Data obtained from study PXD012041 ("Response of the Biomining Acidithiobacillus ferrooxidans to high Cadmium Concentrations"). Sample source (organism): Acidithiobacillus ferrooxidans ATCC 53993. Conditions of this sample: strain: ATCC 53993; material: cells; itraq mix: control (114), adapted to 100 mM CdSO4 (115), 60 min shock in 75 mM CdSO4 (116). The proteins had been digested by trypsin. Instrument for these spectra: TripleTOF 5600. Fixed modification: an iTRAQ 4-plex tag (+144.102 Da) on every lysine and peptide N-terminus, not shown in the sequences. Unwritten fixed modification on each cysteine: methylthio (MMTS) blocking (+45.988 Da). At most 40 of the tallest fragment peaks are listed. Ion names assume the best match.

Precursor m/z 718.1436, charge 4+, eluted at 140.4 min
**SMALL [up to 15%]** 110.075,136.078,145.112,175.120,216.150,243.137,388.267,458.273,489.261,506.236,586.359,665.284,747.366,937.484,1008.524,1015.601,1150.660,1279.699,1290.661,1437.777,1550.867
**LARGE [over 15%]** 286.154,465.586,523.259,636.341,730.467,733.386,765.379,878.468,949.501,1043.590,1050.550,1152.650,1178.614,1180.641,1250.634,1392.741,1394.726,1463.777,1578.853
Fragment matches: 175.120 y1 +R, 523.259 y4 +GYQ, 636.341 y5 +I, 765.379 y6 +E, 878.468 y7 +L, 949.501 y8 +A, 1050.550 y9 +T, 1178.614 y10 +Q, 216.150 b1 +A, 458.273 b3 +IE, 730.467 b4 +K, 1043.590 b7 +PSE, 1180.641 b8 +H, 1279.699 b9 +V, 1394.726 b10 +D, 465.586 b10^3, 733.386 b11^2 +A, 489.261 b11^3, 1578.853 b12 +I, 286.154 y2-NH3, 506.236 y4-NH3, 747.366 y6-H2O, 1015.601 a7, 1152.650 a8, 1550.867 a12, 665.284 int PSEHVD, 136.078 Y immonium
Top hit: AIEKPSEHVDAILQTALEIGYQR
Match confidence: confident
Not ruled out: n/a
Modifications: only the fixed ones
Calculated mass: 2868.5589 Da
Bonds covered: 17 of 22
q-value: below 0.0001
Source protein: Probable inorganic carbon transporter subunit DabA (dabA, B5ERS0)
Protein's organism: Acidithiobacillus ferrooxidans
Observed mass: 2868.545 Da
Residues the ladder does not order: I2-E3, P5-E7, G20-Q22